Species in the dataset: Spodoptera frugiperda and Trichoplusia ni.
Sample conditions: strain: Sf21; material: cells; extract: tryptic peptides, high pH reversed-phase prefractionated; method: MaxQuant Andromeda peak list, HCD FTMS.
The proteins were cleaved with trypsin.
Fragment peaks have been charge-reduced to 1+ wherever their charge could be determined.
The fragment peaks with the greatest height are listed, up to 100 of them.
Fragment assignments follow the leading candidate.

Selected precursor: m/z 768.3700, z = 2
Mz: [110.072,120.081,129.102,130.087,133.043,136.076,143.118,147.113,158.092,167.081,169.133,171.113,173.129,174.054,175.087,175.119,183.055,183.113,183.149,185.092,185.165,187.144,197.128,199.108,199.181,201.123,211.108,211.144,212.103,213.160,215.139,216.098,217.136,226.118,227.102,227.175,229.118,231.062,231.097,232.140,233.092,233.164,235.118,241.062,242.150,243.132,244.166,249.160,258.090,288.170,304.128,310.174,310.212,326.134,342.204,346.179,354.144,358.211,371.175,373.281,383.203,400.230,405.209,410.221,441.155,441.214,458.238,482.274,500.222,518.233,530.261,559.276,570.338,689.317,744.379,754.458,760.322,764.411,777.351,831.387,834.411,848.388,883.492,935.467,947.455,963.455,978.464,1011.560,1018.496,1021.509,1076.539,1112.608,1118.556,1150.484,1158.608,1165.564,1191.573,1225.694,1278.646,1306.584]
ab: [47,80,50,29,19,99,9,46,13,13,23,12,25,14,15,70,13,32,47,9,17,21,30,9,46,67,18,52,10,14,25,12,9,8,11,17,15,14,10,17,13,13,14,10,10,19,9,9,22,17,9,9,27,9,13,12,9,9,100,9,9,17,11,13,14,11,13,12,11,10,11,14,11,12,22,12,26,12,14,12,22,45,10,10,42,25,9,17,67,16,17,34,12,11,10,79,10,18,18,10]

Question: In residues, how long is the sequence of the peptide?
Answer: Residues: 13.

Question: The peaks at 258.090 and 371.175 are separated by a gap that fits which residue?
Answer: The interval measures 113.085 and matches leucine or isoleucine (L/I), residue mass 113.084.

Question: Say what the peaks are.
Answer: 371.175: b_3; 120.081: imm(F); 1165.564: y_10; 175.119: y_1; 1018.496: y_9; 848.388: y_7; 947.455: y_8; 760.322: y_6-NH3; 258.090: b_2; 133.043: a_1; 1278.646: y_11; 232.140: y_2; 777.351: y_6; 559.276: y_5; 458.238: y_4; 158.092: y_1-NH3; 441.214: y_4-NH3; 242.150: internal AVA; 358.211: internal PIF

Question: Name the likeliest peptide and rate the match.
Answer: {"C[Carbamidomethyl]PIFAVAW[Dioxidation]TPEGR": "90%"}

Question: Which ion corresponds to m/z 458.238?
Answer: That's y_4 at m/z 458.238, in other words the last 4 residues (PEGR), charge 1+.

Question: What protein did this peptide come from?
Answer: Pre-mRNA 3' end processing protein WDR33-like isoform X1 (LOC118271771, A0A9R0DKB2, Spodoptera frugiperda), residues 137 to 149; number of other genes with the same peptide: 1.